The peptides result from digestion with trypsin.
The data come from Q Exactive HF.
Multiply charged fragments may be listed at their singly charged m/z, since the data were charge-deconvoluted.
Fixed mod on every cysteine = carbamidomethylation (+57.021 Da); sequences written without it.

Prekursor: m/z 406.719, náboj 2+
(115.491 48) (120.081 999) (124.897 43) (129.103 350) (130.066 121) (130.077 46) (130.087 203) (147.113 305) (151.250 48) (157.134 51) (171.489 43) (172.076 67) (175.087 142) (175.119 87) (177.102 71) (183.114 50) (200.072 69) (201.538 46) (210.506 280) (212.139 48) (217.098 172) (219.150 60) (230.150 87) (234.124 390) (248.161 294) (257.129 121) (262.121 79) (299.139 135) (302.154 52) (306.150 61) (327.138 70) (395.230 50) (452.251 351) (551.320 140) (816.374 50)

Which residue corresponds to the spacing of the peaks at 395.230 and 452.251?
The gap is 57.021, which matches glycine (G), residue mass 57.021.

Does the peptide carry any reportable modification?
None to report.

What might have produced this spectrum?
NFVGFTK (firm)

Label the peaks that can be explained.
120.081  imm F
234.124  a2
452.251  y4
129.103  y1-H2O
147.113  y1
248.161  y2
130.087  y1-NH3
551.320  y5
230.150  y2-H2O
262.121  b2
395.230  y3

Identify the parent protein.
Conserved hypothetical membrane protein (H16_B2071, Q0JZH1), residues 1248 to 1254.

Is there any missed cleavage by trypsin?
No, none.

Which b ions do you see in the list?
b2.